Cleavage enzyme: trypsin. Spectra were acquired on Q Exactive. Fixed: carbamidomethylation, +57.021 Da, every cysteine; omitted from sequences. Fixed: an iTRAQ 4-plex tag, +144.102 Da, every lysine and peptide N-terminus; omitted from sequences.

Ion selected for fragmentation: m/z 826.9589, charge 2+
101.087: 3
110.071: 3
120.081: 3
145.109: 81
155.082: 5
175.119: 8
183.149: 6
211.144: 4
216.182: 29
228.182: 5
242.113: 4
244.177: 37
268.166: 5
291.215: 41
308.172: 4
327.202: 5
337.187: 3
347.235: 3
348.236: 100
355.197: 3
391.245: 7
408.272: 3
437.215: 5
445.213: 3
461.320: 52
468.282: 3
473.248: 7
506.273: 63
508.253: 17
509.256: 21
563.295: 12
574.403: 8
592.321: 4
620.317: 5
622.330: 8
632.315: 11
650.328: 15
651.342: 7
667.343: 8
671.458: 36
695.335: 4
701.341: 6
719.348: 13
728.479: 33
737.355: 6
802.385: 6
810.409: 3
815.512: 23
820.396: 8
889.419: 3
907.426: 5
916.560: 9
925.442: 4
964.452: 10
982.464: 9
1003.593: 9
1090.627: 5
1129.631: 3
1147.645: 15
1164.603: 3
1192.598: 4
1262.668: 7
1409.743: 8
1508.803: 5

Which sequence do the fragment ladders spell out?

For the precursor at m/z 826.9589 in charge state 2+, the neutral mass is 1651.903 Da.

y ions: C-terminus first, starting mass water plus a proton (19.018):
y1 291.215: +272.197 = K(+144.10)
y2 348.236: +57.021 = G
y3 461.320: +113.084 = L/I
y4 574.403: +113.083 = L/I
y5 671.458: +97.055 = P
y6 728.479: +57.021 = G
y7 815.512: +87.033 = S
y8 916.560: +101.048 = T
y9 1003.593: +87.033 = S
y10 1090.627: +87.034 = S
y11 1147.645: +57.018 = G
y12 1262.668: +115.023 = D
y13 1409.743: +147.075 = F
From the last y ion to the intact peptide (MH+): 243.17 = V with the terminal +144.10

Start at 1.007 (a proton) and follow the b series from the N-terminus:
b1 244.177: +243.170 = V with the terminal +144.10
b2 391.245: +147.068 = F
b3 506.273: +115.028 = D
b4 563.295: +57.022 = G
b5 650.328: +87.033 = S
b6 737.355: +87.027 = S
b8 925.442: +188.087 = perhaps S + T (order unknown)
b9 982.464: +57.022 = G
b11 1192.598: +210.134 = perhaps L/I + P (order unknown)
Going from the last b ion to the whole peptide (MH+ minus water): 442.30 = residues left unassigned

Match = VFDGSSTSGPLLGK, mass (calc.) = 1651.902 Da. The steps do not tell L from I, so the letters chosen there are not shown by the ladders.

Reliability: firm, 99%
Peak assignments: 291.215 -> y1, 348.236 -> y2, 461.320 -> y3, 574.403 -> y4, 671.458 -> y5, 728.479 -> y6, 815.512 -> y7, 916.560 -> y8, 1003.593 -> y9, 1090.627 -> y10, 1147.645 -> y11, 1262.668 -> y12, 1409.743 -> y13, 244.177 -> b1, 391.245 -> b2, 506.273 -> b3, 563.295 -> b4, 650.328 -> b5, 737.355 -> b6, 925.442 -> b8, 982.464 -> b9, 1192.598 -> b11, 1129.631 -> y11-H2O, 632.315 -> b5-H2O, 719.348 -> b6-H2O, 820.396 -> b7-H2O, 907.426 -> b8-H2O, 964.452 -> b9-H2O, 216.182 -> a1, 622.330 -> a5, 1164.603 -> a11, 155.082 -> internal-GP, 183.149 -> internal-PL-CO, 211.144 -> internal-PL, 242.113 -> internal-SGP, 268.166 -> internal-GPL, 355.197 -> internal-SGPL, 120.081 -> imm F, 145.109 -> intact tag